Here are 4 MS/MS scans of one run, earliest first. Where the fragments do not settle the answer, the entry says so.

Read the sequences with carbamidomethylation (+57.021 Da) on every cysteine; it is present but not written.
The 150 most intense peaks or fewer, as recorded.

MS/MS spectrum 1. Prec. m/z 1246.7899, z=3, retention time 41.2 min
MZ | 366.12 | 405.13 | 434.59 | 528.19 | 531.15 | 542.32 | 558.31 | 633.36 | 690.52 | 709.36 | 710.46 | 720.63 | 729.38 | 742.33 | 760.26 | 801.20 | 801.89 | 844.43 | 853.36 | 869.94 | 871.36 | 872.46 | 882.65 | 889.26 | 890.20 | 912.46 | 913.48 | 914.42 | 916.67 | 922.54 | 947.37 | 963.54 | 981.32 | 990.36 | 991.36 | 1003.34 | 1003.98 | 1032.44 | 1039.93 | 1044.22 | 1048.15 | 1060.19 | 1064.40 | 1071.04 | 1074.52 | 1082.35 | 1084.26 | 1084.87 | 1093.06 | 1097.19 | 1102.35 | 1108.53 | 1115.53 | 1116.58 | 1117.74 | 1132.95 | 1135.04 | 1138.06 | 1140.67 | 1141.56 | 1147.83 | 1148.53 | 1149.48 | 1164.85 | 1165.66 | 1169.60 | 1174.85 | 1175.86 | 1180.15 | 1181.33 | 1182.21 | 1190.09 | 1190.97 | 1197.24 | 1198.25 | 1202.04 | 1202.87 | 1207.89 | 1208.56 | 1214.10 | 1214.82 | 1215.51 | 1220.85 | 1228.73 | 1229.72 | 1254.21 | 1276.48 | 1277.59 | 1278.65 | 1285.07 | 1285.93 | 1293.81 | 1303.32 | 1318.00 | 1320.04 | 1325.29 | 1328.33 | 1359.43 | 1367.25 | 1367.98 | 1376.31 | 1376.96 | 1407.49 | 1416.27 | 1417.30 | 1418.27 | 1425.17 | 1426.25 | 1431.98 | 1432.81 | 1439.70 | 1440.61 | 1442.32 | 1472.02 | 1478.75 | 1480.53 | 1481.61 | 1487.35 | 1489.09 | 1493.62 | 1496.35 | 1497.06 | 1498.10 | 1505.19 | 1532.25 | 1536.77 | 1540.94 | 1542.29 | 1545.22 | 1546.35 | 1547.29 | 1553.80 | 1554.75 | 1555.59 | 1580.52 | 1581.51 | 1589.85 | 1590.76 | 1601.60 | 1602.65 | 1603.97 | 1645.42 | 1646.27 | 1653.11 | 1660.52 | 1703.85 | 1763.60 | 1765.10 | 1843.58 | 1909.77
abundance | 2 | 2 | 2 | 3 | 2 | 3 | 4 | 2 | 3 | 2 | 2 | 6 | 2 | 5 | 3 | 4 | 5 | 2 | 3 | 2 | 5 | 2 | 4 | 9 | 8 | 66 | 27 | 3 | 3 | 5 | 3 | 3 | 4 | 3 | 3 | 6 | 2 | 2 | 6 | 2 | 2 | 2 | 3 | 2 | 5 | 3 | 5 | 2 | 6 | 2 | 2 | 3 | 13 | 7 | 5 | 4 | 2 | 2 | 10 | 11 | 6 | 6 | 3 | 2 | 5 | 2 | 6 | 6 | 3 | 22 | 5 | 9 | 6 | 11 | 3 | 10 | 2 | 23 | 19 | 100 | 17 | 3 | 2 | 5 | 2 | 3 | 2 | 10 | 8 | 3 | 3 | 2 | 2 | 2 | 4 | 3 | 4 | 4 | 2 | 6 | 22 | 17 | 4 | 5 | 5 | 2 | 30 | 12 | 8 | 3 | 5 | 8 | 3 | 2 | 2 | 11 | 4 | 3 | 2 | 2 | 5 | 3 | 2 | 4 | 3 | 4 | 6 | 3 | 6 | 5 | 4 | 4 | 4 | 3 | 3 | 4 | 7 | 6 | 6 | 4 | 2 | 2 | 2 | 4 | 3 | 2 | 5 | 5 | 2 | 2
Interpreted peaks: y25^2 1376.96, y28^2 +EEP 1554.75, b7 760.26, b8 +E 889.26, b10 +PE 1115.53, b12 +ED 1359.43, b15 +GED 1660.52, y11-H2O 1277.59, y22-H2O^2 1181.33, y25-H2O^3 912.46, b8-H2O 871.36, y22-H3PO4^2 or y10-NH3 1141.56, p-H3PO4^3 1214.10, b8-H2O isotope 872.46, b10 isotope 1116.58, y11-H2O isotope 1278.65
Putative peptide: AETEEAEEPEEDGEDN[Deamidated]ASGSAS[Phospho]KHS[Phospho]PTEDDESAK
Posterior probability: 0.20
Lower-ranked matches: AETEEAEEPEEDGEDNASGSASKHS[Phospho]PTEDDES[Phospho]AK at M+1 (0.10); AETEEAEEPEEDGEDNASGSAS[Phospho]KHS[Phospho]PTEDDESAK at M+1 (0.10); AETEEAEEPEEDGEDNAS[Phospho]GSASKHS[Phospho]PTEDDESAK at M+1 (0.10); something unlisted (0.50)
Observed mass: 3737.348 Da

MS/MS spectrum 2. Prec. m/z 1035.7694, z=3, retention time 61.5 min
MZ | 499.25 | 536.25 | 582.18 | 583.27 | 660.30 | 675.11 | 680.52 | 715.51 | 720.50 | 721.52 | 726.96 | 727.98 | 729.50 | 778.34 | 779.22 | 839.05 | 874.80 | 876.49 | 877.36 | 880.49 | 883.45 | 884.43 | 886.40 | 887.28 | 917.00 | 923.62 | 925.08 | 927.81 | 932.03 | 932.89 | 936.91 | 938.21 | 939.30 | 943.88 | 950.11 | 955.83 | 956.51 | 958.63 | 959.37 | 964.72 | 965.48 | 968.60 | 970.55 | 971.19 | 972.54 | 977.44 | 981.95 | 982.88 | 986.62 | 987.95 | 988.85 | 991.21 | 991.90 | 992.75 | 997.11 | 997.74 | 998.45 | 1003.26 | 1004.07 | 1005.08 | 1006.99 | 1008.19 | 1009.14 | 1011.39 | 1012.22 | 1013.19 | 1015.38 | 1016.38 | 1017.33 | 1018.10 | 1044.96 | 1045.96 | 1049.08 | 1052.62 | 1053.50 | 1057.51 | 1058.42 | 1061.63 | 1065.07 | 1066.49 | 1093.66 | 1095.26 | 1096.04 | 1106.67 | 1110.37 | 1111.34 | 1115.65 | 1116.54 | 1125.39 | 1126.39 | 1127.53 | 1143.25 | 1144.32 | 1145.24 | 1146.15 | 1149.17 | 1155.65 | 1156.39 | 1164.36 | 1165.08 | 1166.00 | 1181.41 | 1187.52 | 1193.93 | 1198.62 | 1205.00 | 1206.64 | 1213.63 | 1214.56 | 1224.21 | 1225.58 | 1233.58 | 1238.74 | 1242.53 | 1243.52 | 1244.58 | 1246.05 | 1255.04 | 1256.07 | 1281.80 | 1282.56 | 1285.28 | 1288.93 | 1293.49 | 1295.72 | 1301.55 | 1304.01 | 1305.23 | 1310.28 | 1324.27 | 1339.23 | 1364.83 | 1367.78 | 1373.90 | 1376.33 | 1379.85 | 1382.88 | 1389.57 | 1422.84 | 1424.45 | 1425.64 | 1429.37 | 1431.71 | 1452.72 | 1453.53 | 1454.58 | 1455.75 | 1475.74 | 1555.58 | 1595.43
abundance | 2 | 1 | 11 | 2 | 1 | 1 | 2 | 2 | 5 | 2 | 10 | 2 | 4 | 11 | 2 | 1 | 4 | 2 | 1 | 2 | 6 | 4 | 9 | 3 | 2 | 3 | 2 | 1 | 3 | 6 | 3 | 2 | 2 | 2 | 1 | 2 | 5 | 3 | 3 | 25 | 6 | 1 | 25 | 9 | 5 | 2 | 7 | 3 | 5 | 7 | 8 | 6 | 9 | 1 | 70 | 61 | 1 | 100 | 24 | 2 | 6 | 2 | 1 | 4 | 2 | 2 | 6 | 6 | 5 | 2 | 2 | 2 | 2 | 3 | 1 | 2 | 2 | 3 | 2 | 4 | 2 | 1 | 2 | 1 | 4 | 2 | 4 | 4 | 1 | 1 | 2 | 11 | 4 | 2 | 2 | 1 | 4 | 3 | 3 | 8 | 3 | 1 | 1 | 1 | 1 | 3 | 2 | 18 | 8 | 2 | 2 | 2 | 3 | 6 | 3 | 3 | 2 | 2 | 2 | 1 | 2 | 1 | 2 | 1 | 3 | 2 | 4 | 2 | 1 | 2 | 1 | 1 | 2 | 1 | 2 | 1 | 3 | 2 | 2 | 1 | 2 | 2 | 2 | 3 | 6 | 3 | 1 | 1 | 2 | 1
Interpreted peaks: y6 886.40, y28^2 1452.72, p-H3PO4^3 1003.26, y6 isotope 887.28
Putative peptide: AEGATLSNATGAVESTSQAGDRGSVS[Phospho]S[Phospho]YDR at M+1
Posterior probability: 0.15
Lower-ranked matches: AEGATLSNATGAVESTSQAGDRGS[Phospho]VS[Phospho]SYDR at M+1 (0.05); AEGATLSNATGAVESTSQAGDRGS[Phospho]VSS[Phospho]YDR at M+1 (0.05); something unlisted (0.75)
Observed mass: 3104.286 Da (M+1 peak)

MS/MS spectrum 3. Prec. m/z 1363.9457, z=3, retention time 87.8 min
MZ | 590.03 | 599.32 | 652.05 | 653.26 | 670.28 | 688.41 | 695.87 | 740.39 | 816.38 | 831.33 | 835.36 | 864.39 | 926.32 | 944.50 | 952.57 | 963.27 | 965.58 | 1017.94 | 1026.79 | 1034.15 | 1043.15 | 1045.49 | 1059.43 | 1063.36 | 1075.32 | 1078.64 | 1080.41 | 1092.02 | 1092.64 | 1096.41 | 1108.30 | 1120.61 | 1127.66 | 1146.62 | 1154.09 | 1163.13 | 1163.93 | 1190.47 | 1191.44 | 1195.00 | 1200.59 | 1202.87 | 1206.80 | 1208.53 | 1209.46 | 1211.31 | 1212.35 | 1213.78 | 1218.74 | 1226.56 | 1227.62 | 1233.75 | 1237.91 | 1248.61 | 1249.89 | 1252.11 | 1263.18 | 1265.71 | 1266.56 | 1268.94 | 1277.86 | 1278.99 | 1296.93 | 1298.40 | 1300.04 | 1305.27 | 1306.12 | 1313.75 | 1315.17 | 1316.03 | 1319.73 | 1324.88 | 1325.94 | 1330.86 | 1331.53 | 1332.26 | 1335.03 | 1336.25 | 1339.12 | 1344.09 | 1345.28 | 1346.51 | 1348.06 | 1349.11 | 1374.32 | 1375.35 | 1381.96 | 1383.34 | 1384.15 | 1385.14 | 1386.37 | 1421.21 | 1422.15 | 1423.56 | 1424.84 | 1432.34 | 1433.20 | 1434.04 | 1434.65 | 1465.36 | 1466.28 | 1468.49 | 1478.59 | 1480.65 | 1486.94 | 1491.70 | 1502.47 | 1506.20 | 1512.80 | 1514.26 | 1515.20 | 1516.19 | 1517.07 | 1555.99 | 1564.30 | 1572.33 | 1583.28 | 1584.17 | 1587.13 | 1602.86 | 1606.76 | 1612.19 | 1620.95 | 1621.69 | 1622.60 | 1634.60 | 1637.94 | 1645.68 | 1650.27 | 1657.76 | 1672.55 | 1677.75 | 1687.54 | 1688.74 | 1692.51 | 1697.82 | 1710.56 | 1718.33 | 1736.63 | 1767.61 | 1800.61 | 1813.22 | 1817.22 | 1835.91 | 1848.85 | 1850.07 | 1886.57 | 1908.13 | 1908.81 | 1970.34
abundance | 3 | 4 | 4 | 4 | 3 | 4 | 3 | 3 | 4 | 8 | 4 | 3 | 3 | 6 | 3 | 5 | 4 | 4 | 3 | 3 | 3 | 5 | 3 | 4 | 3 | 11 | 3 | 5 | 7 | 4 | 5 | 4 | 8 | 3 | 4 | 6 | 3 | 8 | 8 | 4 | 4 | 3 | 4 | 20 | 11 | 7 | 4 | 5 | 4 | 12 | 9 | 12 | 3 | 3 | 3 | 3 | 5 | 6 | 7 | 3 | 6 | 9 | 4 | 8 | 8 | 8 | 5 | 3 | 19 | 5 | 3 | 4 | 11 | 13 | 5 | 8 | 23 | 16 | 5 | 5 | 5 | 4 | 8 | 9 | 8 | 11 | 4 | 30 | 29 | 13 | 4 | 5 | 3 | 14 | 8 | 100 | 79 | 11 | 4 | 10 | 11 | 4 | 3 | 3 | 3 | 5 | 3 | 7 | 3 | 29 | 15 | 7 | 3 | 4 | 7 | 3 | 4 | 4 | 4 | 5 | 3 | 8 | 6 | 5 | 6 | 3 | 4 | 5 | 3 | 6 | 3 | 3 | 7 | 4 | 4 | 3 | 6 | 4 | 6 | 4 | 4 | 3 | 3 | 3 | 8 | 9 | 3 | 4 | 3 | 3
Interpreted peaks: y10 1191.44, y26^2 1432.34, b11 1226.56, b17 1835.91, y20-H3PO4^2 1078.64, b11-H2O 1208.53, y24^2 or y25-H3PO4^2 1335.03, y26-H3PO4^2 or y25^2 1383.34, y29-NH3^2 or y29-H2O^2 1612.19, p-H3PO4^3 1330.86, b11-H2O isotope 1209.46, b11 isotope 1227.62
Putative peptide: TYGAPETELTYPPNMVAAPLAEEEHVSS[Phospho]ATSITECDK at M+1
Posterior probability: 0.25
Lower-ranked matches: TYGAPETELTYPPNMVAAPLAEEEHVSSATS[Phospho]ITECDK at M+1 (0.25); TYGAPETELTYPPNMVAAPLAEEEHVSSAT[Phospho]SITECDK at M+1 (0.15); TYGAPETELTYPPNMVAAPLAEEEHVSSATSIT[Phospho]ECDK at M+1 (0.10); something unlisted (0.25)
Observed mass: 4088.815 Da (M+1 peak)

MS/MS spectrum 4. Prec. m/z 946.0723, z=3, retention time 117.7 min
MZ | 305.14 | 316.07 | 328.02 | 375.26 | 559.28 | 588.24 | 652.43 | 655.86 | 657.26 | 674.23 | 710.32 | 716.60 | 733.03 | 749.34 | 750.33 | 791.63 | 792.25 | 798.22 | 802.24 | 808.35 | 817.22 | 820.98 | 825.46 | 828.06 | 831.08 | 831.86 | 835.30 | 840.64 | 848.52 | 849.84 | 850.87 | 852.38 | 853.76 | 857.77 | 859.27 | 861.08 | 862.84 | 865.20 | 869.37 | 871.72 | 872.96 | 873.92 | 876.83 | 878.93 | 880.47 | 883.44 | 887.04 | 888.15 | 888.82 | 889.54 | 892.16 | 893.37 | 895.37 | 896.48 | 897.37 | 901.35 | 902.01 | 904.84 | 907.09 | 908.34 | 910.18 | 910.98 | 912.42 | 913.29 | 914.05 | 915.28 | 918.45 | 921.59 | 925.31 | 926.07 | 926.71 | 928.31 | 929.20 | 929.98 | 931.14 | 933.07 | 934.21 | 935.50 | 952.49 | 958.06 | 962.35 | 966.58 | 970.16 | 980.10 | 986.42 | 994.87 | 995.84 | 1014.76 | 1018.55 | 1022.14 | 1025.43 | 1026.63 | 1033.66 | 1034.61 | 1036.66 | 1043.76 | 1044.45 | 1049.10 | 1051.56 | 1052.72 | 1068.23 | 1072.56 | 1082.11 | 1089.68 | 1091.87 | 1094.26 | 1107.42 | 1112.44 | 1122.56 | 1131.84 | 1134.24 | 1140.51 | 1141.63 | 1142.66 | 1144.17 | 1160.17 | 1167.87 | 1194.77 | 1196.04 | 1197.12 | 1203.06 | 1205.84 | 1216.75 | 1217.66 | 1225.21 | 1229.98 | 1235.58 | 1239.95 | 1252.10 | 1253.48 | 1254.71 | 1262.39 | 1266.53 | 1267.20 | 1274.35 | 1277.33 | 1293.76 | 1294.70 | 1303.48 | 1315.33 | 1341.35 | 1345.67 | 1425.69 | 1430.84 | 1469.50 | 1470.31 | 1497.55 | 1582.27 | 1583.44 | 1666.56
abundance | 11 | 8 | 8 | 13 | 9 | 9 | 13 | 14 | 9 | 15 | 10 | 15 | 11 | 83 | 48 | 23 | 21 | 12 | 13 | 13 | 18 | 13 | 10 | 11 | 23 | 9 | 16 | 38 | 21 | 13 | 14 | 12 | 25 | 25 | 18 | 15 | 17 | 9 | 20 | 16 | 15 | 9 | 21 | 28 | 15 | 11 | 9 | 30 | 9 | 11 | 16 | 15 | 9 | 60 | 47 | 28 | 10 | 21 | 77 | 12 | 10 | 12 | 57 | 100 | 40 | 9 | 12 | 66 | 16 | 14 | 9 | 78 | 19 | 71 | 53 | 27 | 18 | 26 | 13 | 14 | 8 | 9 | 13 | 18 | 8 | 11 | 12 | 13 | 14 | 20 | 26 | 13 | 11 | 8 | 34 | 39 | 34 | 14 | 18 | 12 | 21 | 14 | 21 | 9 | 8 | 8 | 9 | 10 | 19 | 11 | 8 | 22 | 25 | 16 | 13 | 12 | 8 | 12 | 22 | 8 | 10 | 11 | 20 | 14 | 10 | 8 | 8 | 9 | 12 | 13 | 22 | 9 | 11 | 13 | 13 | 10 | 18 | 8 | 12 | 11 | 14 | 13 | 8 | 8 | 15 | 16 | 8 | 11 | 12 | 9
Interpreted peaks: y3 +SAK 305.14, y6 +TFV 652.43, y7 +P 749.34, y8 +F 896.48, y9 +E 1025.43, y10 +D 1140.51, y11 +I 1253.48, y21^2 1205.84, b5 674.23, b12 1469.50, b14^2 +II 848.52, b17^2 +DEF 1043.76, b3-H3PO4 328.02, b8-H3PO4 865.20, b16-H3PO4^2 921.59, b17-H3PO4^2 994.87, p-H3PO4^3 913.29, y7 isotope 750.33, b12 isotope 1470.31
Putative peptide: ES[Phospho]ETFSDSS[Phospho]PIEIIDEFPTFVSAK at M+1
Posterior probability: 0.40
Lower-ranked matches: ESETFS[Phospho]DSS[Phospho]PIEIIDEFPTFVSAK at M+1 (0.20); ESET[Phospho]FSDSS[Phospho]PIEIIDEFPTFVSAK at M+1 (0.15); ESETFSDS[Phospho]S[Phospho]PIEIIDEFPTFVSAK at M+1 (0.05); something unlisted (0.20)
Observed mass: 2835.195 Da (M+1 peak)

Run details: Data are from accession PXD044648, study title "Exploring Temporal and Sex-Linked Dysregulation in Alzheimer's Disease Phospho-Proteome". Species sampled: Mus musculus. Enzymatic digestion was performed using trypsin. Measured on LTQ Orbitrap Elite (CID). MS2 resolution: low (0.5 m/z tolerance).